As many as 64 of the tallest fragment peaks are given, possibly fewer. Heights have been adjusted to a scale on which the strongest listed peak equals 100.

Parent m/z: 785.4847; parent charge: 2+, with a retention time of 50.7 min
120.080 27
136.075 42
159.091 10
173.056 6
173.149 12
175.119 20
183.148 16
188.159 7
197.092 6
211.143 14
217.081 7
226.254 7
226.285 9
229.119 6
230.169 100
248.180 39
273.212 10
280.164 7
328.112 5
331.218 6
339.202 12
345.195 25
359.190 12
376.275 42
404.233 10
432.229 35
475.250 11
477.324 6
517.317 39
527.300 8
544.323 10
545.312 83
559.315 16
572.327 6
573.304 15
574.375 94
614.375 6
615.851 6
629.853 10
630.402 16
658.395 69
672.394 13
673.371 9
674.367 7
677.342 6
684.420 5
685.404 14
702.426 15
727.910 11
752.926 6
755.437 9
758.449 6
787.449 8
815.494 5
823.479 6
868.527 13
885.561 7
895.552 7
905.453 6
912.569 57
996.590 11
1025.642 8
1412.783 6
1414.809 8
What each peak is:
230.169	tag ion
574.375	y3+
545.312	b3+
658.395	b4+
912.569	y6+
376.275	y1+
517.317	a3+
432.229	b2+
345.195	b1+
183.148	LP-CO internal
630.402	a4+
702.426	y4+
211.143	LP internal
685.404	y4-NH3+
868.527	b6+
339.202	PLQ internal
996.590	b7+
404.233	a2+
755.437	b5+
1025.642	y7+
527.300	b3-H2O+
895.552	y6-NH3+
477.324	y2+
684.420	y4-H2O+
Best candidate: (tmt)-DSLLPLQPTK(tmt) (confident)
PTMs: a TMT 6/10/11-plex tag on the N-terminus and a TMT 6/10/11-plex tag on K10
Theoretical neutral mass: 1568.9543 Da
Error: +0.3 ppm
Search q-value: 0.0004
Precursor neutral mass: 1568.955 Da

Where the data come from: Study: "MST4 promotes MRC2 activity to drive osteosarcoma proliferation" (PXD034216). Organism(s): Homo sapiens. Sample conditions: strain: SaOS-2; material: osteosarcoma cells; tmt mix: MST4 overexpression and empty vector control, three replicates each. Digestion: trypsin. Acquisition details: instrument Orbitrap Fusion, fragmentation HCD.